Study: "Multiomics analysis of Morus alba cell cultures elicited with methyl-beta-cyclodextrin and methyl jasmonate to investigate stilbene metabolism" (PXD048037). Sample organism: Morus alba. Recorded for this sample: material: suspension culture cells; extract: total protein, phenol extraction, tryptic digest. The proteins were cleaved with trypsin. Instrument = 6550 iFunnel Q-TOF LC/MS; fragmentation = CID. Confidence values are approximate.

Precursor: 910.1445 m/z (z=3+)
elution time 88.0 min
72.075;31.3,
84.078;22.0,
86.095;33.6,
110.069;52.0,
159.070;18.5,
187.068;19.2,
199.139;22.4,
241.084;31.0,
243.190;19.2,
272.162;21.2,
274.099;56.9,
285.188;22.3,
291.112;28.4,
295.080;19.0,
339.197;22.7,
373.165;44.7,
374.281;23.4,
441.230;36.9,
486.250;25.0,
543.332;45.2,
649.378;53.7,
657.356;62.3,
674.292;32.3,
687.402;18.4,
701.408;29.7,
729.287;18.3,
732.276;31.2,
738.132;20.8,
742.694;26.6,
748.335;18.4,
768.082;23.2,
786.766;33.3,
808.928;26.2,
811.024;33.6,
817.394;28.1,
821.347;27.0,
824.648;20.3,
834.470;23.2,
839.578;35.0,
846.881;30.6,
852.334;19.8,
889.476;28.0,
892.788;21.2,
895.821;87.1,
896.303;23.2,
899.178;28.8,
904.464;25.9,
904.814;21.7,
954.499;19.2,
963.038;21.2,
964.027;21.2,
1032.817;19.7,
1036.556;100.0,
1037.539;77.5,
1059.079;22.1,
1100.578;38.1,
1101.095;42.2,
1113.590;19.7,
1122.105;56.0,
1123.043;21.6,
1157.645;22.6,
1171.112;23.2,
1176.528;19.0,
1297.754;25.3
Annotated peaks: y9²⁺ at 543.332, y11 +PD at 1297.754, y11²⁺ at 649.378, y18²⁺ at 1036.556, y19²⁺ +K(carb) at 1122.105, b3 +SGE at 274.099, b4 +V at 373.165, b5 +L at 486.250, b6 +K(carb) at 657.356, y16-H2O²⁺ at 889.476, y17-NH3²⁺ at 954.499, y19-NH3²⁺ at 1113.590, precursor-NH3³⁺ at 904.464, imm(L/I) at 86.095
Interpretation: SGEVLK(carb)FEENVGVPDLKEDQVLIK (confidence 40%); other (confidence 60%)